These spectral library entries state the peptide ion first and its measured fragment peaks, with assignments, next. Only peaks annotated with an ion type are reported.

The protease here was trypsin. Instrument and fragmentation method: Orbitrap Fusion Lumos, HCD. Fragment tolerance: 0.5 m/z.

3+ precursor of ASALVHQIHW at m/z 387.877
110.11;24 = imm(H), 131.11;32 = a2
205.10;13 = y1, 342.15;30 = y2
360.63;63 = y5 2+, 410.22;44 = y6 2+
466.68;39 = y7 2+, 502.18;75 = y8 2+
545.74;100 = y9 2+, 583.15;21 = y4
720.05;59 = y5, 819.19;32 = y6
Match confidence: 99%

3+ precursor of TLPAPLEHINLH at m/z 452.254
156.05;12 = y1, 187.14;66 = a2
197.10;6 = b2-H2O, 215.21;18 = b2
353.11;8 = b7-H2O 2+ or b7-NH3 2+, 380.97;56 = y10 3+
486.78;100 = y8 2+ or b9 2+, 496.07;4 = y4
522.14;26 = y9 2+, 570.78;59 = y10 2+
633.11;6 = y5, 762.22;6 = y6
972.35;18 = y8 or b9
Match confidence: 99%

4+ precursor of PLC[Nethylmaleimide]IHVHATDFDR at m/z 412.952
175.17;15 = y1, 183.08;16 = a2
290.15;21 = y2, 366.55;25 = y9 3+ or b9 3+
395.07;21 = b6 2+, 404.85;32 = b10 3+
408.45;100 = precursor-H2O 4+, 437.09;40 = y3
438.23;14 = y3 M+1, 463.29;45 = b7 2+
480.37;16 = y11 3+ or y8 2+, 498.72;19 = b8 2+
518.12;16 = y12 3+, 549.09;13 = y9 2+ or b9 2+
551.96;63 = y4, 606.73;20 = b10 2+
653.00;16 = y5
Match confidence: 99%

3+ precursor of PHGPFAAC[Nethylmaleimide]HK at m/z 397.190
120.06;50 = imm(F), 147.06;19 = y1
235.17;63 = b2, 284.12;29 = y2
292.19;37 = b3 or y4 2+, 304.07;16 = b6 2+
391.27;24 = precursor-H2O 3+, 478.02;23 = y8 2+
512.05;28 = y3, 536.15;27 = b5
546.87;100 = y9 2+, 583.05;62 = y4
653.93;47 = y5
Match confidence: 99%